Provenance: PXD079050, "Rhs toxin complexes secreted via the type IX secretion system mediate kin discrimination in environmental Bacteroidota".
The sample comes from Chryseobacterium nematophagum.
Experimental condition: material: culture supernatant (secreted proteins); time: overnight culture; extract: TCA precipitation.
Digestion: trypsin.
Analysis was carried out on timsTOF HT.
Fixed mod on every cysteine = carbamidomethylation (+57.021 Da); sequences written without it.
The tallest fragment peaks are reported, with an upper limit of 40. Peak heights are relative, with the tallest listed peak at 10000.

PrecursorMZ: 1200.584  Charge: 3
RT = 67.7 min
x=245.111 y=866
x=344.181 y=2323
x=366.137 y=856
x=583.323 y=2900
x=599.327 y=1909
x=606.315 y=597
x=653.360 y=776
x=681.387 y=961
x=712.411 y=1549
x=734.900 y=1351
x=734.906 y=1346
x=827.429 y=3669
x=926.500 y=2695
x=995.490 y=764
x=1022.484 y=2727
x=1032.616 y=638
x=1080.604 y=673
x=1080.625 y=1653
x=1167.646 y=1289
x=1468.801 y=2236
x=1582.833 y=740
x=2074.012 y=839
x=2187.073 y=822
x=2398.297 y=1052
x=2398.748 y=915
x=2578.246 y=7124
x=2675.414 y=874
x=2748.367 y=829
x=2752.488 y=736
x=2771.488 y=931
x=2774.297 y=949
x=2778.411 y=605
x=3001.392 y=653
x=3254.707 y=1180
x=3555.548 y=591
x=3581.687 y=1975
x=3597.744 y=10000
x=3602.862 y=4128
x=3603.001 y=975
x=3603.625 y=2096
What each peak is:
y5 599.33
y6 +L 712.41
y10 1080.63
y11 +S 1167.65
y14 +PGF 1468.80
y14^2+ 734.90
y15 +N 1582.83
y19 2074.01
y20 +L 2187.07
y23 +PYM 2578.25
y25 +GI 2748.37
b5 606.32
b9 1022.48
b27 3001.39
Candidates: {"SEYILMDGIPYMLEM(+15.99)NTNPGFSPASILPQQAR": "80%", "SEYILMDGIPYM(+15.99)LEMNTNPGFSPASILPQQAR": "10%"}
Same sequence; the site is what is uncertain.
Species: Chryseobacterium nematophagum | Precursor neutral mass: 3598.730 Da